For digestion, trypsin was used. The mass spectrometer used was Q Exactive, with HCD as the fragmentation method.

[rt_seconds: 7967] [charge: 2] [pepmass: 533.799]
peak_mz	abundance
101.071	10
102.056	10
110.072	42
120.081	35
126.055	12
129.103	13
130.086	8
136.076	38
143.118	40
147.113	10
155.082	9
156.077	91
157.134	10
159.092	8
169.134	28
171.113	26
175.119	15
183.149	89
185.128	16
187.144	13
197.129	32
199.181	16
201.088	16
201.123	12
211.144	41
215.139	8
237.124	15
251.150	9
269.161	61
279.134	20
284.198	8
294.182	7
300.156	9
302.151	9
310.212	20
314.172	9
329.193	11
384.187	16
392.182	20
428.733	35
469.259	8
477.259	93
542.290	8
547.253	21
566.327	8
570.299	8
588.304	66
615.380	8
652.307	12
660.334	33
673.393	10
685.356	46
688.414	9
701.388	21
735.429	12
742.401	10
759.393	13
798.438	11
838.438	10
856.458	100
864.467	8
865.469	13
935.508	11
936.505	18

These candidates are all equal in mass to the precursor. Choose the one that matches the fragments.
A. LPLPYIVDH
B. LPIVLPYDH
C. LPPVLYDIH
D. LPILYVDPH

Answer: C, LPPVLYDIH. b and y ions matched in the spectrum: 5 for A, 5 for B, 10 for C and 5 for D.

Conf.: 99%
What each peak is:
110.072,imm. H
136.076,imm. Y
156.077,y1+
169.134,int(PV-CO)
183.149,a2+
197.129,int(PV)
211.144,b2+
251.150,y2-H2O+
269.161,y2+
294.182,int(PPV)
310.212,int(PVL)
384.187,y3+
392.182,int(LYD)
428.733,y7++
477.259,y8++
547.253,y4+
588.304,int(PVLYD)
660.334,y5+
685.356,int(PPVLYD)
701.388,int(PVLYDI)
798.438,b7+
856.458,y7+
935.508,y8-H2O+